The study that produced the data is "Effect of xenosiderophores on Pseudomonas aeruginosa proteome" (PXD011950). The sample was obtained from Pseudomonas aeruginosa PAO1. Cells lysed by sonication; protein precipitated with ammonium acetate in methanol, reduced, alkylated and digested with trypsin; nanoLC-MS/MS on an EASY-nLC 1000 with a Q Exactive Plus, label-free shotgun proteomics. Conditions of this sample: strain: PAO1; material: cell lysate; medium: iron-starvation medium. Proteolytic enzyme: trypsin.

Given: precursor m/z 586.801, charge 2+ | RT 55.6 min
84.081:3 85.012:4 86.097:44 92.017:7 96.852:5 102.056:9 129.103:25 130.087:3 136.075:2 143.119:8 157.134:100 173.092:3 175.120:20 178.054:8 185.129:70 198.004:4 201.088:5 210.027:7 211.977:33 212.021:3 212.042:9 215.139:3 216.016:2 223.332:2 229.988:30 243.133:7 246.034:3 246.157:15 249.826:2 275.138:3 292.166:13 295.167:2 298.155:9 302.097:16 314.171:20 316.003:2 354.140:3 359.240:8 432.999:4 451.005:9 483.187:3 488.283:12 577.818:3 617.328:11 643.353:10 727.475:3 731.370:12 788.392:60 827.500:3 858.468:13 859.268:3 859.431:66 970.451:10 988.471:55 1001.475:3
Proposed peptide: ALEAGNEELAR (confident)
Matched intensity: 67%
Backbone bonds with an ion: 9 of 10
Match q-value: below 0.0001
Protein match: PspA/IM30 family protein (PA3731, Q9HXR1)
Organism: Pseudomonas aeruginosa
Measured neutral mass: 1171.587 Da
Order not shown by the fragments: A1-L2
Assignments: a(2) 157.134; b(2) 185.129; y(8) 859.431; y(7) 788.392; y(9) 988.471; immonium L/I 86.097; y(1) 175.120; b(3) 314.171; y(2) 246.157; y(4) 488.283; y(6) 731.370; y(5) 617.328; y(9)-18 970.451; immonium E 102.056; y(3) 359.240; internal LE 243.133; internal EA 201.088; internal LE-28 215.139; internal EA-28 173.092